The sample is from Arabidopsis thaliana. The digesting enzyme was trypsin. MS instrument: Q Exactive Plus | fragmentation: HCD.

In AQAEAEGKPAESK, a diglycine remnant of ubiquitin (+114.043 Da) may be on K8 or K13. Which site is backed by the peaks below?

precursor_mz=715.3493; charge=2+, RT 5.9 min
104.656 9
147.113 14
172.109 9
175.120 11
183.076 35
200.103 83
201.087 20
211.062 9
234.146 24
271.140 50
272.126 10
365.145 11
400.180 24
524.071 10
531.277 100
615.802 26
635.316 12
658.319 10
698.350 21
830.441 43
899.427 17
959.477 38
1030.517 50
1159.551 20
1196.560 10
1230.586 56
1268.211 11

Agreement with y2 at 234.146, y5 at 531.277 and b8 at 899.427 is found for K8 but not for K13. Site = K8; peptide = AQAEAEGK(gg)PAESK.

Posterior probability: 99%
Peak annotations: 147.113 y1; 172.109 a2; 183.076 b2-NH3; 200.103 b2; 201.087 internal AE; 234.146 y2; 271.140 b3; 272.126 internal AEA; 400.180 b4; 531.277 y5; 615.802 y11++; 830.441 y7; 899.427 b8; 959.477 y8; 1030.517 y9; 1159.551 y10; 1196.560 b11; 1230.586 y11